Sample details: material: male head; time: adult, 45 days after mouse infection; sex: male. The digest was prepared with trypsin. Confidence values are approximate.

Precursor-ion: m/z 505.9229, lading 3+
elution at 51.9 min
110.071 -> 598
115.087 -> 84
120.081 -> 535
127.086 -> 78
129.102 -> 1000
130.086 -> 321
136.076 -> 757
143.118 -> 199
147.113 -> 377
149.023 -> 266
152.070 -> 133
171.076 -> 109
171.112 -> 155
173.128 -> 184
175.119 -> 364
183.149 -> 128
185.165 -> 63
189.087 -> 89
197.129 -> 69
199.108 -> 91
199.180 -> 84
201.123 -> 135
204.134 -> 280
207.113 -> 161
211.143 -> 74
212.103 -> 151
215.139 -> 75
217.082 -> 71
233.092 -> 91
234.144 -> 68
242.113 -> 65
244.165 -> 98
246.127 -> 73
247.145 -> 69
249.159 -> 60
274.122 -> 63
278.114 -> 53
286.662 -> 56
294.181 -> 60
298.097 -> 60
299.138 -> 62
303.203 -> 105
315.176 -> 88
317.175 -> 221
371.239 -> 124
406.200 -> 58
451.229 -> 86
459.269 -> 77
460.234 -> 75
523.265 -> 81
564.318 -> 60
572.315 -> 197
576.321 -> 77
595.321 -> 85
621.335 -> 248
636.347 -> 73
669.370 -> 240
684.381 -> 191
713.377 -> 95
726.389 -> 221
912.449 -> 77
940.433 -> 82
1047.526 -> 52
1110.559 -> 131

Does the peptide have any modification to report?
Yes. Modification list: carbamidomethylation on C8.

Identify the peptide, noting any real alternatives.
KYNPNWHC[+57.0215]IVGK, 0.99

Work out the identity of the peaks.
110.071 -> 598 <imm. H>
115.087 -> 84 <?>
120.081 -> 535 <?>
127.086 -> 78 <?>
129.102 -> 1000 <y1-H2O>
130.086 -> 321 <y1-NH3>
136.076 -> 757 <imm. Y>
143.118 -> 199 <?>
147.113 -> 377 <y1>
149.023 -> 266 <?>
152.070 -> 133 <?>
171.076 -> 109 <?>
171.112 -> 155 <?>
173.128 -> 184 <?>
175.119 -> 364 <?>
183.149 -> 128 <?>
185.165 -> 63 <?>
189.087 -> 89 <?>
197.129 -> 69 <?>
199.108 -> 91 <?>
199.180 -> 84 <?>
201.123 -> 135 <?>
204.134 -> 280 <y2>
207.113 -> 161 <?>
211.143 -> 74 <?>
212.103 -> 151 <?>
215.139 -> 75 <?>
217.082 -> 71 <?>
233.092 -> 91 <?>
234.144 -> 68 <?>
242.113 -> 65 <?>
244.165 -> 98 <?>
246.127 -> 73 <?>
247.145 -> 69 <?>
249.159 -> 60 <?>
274.122 -> 63 <?>
278.114 -> 53 <?>
286.662 -> 56 <?>
294.181 -> 60 <?>
298.097 -> 60 <?>
299.138 -> 62 <?>
303.203 -> 105 <y3>
315.176 -> 88 <?>
317.175 -> 221 <?>
371.239 -> 124 <?>
406.200 -> 58 <?>
451.229 -> 86 <?>
459.269 -> 77 <?>
460.234 -> 75 <?>
523.265 -> 81 <?>
564.318 -> 60 <?>
572.315 -> 197 <?>
576.321 -> 77 <y5>
595.321 -> 85 <?>
621.335 -> 248 <?>
636.347 -> 73 <?>
669.370 -> 240 <?>
684.381 -> 191 <?>
713.377 -> 95 <y6>
726.389 -> 221 <?>
912.449 -> 77 <?>
940.433 -> 82 <?>
1047.526 -> 52 <?>
1110.559 -> 131 <y9>

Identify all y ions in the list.
y1, y2, y3, y5, y6 and y9.